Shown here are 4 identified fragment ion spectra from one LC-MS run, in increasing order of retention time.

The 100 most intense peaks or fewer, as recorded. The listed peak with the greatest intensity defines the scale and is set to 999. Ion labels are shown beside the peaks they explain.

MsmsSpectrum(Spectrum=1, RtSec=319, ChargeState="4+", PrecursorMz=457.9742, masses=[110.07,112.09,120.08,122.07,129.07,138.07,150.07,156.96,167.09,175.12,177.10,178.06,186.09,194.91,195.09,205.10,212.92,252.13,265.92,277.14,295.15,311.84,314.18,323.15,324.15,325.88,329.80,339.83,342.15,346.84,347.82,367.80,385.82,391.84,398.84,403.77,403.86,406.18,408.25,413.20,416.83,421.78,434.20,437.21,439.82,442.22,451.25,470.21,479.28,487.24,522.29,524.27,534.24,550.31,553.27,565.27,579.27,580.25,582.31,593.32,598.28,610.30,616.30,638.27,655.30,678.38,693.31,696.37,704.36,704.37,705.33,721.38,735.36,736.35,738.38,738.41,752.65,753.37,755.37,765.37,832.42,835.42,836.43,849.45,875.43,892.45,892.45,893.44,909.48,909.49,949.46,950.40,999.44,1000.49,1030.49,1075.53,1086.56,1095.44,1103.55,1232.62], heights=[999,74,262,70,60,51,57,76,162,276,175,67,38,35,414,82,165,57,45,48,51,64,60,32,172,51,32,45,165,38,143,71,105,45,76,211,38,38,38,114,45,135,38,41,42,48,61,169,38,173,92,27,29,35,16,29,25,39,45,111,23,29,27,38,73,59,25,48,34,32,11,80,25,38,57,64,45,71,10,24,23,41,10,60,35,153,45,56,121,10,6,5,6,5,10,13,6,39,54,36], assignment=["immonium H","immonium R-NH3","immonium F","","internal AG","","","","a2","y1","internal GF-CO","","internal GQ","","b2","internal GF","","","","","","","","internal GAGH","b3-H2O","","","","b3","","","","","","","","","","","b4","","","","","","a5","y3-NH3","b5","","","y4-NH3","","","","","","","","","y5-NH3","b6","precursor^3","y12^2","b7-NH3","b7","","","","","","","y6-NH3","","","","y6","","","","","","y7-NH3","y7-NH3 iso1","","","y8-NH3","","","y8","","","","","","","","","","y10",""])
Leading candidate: HGFAGQGAGHGNQAAHRR
How sure: 99%
Bonds covered: 10 of 17

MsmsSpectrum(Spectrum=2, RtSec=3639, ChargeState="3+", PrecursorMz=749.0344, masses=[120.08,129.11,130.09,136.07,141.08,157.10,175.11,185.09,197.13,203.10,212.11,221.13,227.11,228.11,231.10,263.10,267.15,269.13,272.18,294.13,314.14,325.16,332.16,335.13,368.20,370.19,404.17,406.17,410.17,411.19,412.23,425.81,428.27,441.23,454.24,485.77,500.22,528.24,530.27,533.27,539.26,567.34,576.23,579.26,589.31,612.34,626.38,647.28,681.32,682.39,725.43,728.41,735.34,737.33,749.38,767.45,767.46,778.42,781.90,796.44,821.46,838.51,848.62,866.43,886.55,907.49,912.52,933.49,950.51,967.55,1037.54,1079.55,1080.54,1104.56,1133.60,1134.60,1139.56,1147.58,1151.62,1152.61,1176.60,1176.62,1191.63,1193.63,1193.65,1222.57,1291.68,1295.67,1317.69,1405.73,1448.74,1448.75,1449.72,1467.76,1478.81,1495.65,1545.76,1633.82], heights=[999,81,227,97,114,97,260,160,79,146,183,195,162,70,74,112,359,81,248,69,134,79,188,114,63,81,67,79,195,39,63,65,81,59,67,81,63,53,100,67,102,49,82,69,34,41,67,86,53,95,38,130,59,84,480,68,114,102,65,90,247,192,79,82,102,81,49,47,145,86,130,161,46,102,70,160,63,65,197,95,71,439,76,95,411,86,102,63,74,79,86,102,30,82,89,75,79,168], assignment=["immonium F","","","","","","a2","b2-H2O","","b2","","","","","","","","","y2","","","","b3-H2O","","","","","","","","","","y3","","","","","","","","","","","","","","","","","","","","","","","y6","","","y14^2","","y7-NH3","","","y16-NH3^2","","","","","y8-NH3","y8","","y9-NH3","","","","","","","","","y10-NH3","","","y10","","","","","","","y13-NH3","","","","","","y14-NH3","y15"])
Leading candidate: TTFFDAPNGTPEEAPLERPR
How sure: 90%
Bonds covered: 8 of 19

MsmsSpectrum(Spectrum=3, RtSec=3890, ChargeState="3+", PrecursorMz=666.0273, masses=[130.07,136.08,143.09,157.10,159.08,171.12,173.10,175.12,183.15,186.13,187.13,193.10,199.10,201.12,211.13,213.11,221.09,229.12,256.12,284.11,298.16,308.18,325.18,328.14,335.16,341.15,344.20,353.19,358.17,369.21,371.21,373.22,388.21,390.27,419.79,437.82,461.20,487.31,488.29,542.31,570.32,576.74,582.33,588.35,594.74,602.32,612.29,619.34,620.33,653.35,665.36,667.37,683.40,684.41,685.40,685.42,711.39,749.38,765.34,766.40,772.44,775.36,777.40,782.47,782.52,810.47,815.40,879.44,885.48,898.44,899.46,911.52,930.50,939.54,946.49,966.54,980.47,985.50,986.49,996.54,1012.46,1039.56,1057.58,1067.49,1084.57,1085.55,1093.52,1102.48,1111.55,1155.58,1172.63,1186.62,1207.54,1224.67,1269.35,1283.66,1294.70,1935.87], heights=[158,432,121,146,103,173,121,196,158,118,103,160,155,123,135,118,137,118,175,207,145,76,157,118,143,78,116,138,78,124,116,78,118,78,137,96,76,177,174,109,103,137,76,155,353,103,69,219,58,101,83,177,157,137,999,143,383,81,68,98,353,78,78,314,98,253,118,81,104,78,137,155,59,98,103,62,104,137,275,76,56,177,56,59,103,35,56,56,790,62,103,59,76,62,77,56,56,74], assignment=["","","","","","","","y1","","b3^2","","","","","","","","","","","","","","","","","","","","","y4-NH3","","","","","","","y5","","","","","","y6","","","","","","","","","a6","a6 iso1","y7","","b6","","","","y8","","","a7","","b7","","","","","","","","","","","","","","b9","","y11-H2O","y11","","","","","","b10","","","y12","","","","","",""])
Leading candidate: TLRGPWVEGDLSPTVAAAR
How sure: 99%
Bonds covered: 11 of 18

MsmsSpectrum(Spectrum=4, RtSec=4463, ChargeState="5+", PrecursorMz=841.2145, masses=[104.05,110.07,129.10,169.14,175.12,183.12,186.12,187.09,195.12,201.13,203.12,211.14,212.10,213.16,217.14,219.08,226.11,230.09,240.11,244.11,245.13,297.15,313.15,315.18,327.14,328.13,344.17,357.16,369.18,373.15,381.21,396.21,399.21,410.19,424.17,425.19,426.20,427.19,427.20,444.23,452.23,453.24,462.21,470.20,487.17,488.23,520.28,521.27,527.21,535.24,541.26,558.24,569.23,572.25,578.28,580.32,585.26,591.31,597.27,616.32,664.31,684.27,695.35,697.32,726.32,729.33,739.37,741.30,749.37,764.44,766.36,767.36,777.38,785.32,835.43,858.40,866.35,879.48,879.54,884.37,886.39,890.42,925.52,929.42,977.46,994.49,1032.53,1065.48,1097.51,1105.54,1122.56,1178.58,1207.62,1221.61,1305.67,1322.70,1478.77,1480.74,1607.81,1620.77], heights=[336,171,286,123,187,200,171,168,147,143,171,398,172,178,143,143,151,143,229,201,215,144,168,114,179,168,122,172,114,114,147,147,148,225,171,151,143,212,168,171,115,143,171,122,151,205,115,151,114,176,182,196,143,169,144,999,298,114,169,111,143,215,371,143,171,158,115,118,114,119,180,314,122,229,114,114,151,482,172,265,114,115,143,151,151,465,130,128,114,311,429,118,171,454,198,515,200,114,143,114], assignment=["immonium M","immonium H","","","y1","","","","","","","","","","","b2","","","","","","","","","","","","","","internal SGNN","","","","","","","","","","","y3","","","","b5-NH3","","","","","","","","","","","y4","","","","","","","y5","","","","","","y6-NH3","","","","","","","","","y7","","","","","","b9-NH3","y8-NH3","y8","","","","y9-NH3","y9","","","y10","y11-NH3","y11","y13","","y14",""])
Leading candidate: MSGNNVLMVSGTDEHGTPLLVQADKEGVTVQDLADKYNR
How sure: 90%
Bonds covered: 12 of 38

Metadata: Organism(s): Corynebacterium glutamicum ATCC 13032. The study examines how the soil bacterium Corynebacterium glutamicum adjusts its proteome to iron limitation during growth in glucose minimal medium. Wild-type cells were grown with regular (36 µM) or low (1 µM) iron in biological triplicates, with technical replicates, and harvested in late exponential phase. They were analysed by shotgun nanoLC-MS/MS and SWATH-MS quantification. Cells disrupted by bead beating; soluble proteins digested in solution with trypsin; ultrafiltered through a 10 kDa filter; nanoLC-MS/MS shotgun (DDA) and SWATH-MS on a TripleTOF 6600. The sample: strain: ATCC 13032; genotype: wild type; material: cells; medium: glucose minimal medium; time: late exponential phase; treatment: regular iron; dose: 36 µM iron. Digest: trypsin. The mass spectrometer was TripleTOF 6600.